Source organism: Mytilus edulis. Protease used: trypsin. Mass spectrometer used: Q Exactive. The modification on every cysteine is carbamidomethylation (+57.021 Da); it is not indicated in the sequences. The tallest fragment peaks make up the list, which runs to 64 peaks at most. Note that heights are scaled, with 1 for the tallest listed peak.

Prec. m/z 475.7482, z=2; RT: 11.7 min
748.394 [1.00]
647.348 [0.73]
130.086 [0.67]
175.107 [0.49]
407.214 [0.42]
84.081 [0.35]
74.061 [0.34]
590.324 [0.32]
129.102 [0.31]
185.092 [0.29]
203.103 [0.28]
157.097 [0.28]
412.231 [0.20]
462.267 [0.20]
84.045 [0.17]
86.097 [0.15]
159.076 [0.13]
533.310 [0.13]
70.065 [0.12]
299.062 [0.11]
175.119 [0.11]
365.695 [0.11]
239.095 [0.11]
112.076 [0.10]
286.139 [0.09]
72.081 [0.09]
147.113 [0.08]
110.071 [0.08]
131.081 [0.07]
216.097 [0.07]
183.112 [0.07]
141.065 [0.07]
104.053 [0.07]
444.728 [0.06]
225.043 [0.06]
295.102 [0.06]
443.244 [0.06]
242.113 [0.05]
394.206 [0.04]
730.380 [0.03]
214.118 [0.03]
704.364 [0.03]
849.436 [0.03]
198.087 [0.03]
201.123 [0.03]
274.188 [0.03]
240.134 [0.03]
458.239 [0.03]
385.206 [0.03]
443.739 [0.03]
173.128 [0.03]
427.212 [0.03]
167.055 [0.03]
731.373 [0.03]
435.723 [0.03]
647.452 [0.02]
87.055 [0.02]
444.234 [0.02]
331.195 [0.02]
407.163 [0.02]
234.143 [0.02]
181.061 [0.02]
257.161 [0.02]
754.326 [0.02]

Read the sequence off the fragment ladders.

Precursor neutral mass is 949.482 Da (m/z 475.7482, charge state 2+).

Stepping through the y ions from the C-terminus, beginning from water plus a proton (19.018):
y1 175.119: +156.101 = R
y2 274.188: +99.069 = V
y4 462.267: +188.079 = a mass that would fit G + M, or S + T
y5 533.310: +71.043 = A
y6 590.324: +57.014 = G
y7 647.348: +57.024 = G
y8 748.394: +101.046 = T
y9 849.436: +101.042 = T
Last y ion to whole peptide (MH+): 101.05 = T

Result: TTTGGA<188.079>VR, incomplete where a mass is shown.

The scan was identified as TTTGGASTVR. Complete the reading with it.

188.079 Da is ST, whose residues add up to 188.080.
The whole peptide comes to 949.483 Da, against 949.482 measured.

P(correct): 99%
Fragment matches:
748.394 → y8
647.348 → y7
175.107 → a2
74.061 → a1
590.324 → y6
185.092 → b2-H2O
203.103 → b2
462.267 → y4
159.076 → TG internal
533.310 → y5
175.119 → y1
365.695 → y8-H2O 2+
286.139 → b3-H2O
72.081 → immonium V
131.081 → TG-CO internal
216.097 → TGG internal
183.112 → TV-H2O internal
141.065 → TG-H2O internal
730.380 → y8-H2O
849.436 → y9
198.087 → TGG-H2O internal
201.123 → TV internal
274.188 → y2
173.128 → TV-CO internal
731.373 → y8-NH3
257.161 → y2-NH3